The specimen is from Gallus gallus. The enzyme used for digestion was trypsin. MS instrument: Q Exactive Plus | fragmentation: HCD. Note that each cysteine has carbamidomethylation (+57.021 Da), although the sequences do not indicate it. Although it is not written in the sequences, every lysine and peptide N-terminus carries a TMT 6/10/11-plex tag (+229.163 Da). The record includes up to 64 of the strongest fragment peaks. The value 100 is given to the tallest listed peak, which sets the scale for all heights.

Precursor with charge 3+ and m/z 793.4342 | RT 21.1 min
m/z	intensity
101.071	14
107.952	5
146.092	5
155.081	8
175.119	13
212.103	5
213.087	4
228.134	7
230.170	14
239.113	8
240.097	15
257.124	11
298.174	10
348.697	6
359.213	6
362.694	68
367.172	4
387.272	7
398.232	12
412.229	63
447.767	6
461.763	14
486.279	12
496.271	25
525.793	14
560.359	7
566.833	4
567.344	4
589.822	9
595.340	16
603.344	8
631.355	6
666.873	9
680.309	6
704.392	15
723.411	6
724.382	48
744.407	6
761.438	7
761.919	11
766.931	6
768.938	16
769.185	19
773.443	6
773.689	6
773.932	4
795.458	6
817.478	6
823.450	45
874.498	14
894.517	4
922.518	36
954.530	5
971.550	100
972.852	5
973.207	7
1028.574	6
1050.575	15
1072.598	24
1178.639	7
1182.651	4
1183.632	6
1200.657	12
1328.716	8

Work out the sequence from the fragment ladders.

The 3+ precursor at m/z 793.4342 corresponds to a neutral mass of 2377.281 Da.

Take water plus a proton (19.018) as the start and read the y series from the C-terminus:
y1 175.119: +156.101 = R
y3 387.272: +212.153 = a gap that could be L/I + V
y5 603.344: +216.072 = a gap that could be D + T, or E + S
y6 704.392: +101.048 = T
y7 817.478: +113.086 = L/I
y8 874.498: +57.020 = G
y9 971.550: +97.052 = P
y10 1072.598: +101.048 = T
y11 1200.657: +128.059 = Q
y12 1328.716: +128.059 = Q
From the final y ion to the whole peptide (MH+): 1049.57 = an unread stretch

b ions, from the N-terminus, starting at a proton (1.007):
b1 359.213: +358.206 = E with the terminal +229.16
b2 496.271: +137.058 = H
b3 595.340: +99.069 = V
b4 724.382: +129.042 = E
b5 823.450: +99.068 = V
b6 922.518: +99.068 = V
b7 1050.575: +128.057 = Q
b8 1178.639: +128.064 = Q

So far the sequence reads EHVEVVQQQTPGLT<gap 216.072><gap 212.153>R, with masses in place of the unread parts. Leu and Ile weigh the same, so both are written L.

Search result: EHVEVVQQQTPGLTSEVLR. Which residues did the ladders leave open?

Gap 216.072 -> SE (216.075)
Gap 212.153 -> VL (212.152)
Peptide mass: 2377.280 Da (calculated).

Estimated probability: 99%
Fragment assignments:
ion	m/z
y9	971.550
b4 2+	362.694
b5 2+	412.229
b4	724.382
b5	823.450
b6	922.518
b2	496.271
y10	1072.598
b3	595.340
b7	1050.575
y6	704.392
immonium Q	101.071
y8	874.498
b6 2+	461.763
intact tag	230.170
b7 2+	525.793
y1	175.119
y9 2+	486.279
y11	1200.657
internal QQ	257.124
b3 2+	298.174
b8 2+	589.822
internal PG	155.081
y12	1328.716
y5	603.344
internal VQ	228.134
y3	387.272
b8	1178.639
a5	795.458
y7	817.478
b1	359.213
y11-NH3	1183.632
y9-NH3	954.530
a3	567.344
y11-H2O	1182.651
a6	894.517